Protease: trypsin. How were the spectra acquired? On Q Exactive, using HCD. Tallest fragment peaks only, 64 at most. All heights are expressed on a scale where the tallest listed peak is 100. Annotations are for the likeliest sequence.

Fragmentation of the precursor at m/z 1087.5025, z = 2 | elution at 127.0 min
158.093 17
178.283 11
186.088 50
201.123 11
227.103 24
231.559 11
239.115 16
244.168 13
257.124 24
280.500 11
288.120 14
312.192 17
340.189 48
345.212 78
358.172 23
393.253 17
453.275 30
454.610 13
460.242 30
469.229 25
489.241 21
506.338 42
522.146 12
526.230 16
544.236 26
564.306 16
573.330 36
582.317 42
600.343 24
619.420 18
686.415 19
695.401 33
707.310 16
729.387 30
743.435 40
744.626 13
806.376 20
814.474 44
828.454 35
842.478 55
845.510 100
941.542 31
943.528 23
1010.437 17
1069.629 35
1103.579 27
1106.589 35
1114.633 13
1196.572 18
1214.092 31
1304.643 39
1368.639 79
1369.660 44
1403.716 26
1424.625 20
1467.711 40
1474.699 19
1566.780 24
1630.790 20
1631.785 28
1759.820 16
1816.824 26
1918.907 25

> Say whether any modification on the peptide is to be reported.
Yes, this peptide carries oxidation on M10.

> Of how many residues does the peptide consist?
20 residues.

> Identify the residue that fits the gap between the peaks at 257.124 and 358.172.
The gap is 101.048, which matches threonine (T), residue mass 101.048.

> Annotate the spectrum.
y12 1368.639, y3 345.212, b2 186.088, y8 814.474, y7 743.435, y13 1467.711, y12-64 1304.643, y5 573.330, y10 1106.589, y4 460.242, y14 isotope 1631.785, y16 1816.824, y13-64 1403.716, b6 544.236, y14-64 1566.780, b3 257.124, b4 358.172, y9 943.528, y14 1630.790, b8 806.376, y6 686.415, a2 158.093, b6-18 526.230, b7 707.310, y15 1759.820, b3-18 239.115, internal TGE 288.120

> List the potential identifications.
{"NAATGEYVDM[Oxidation]YEAGIIDPTK": 0.99}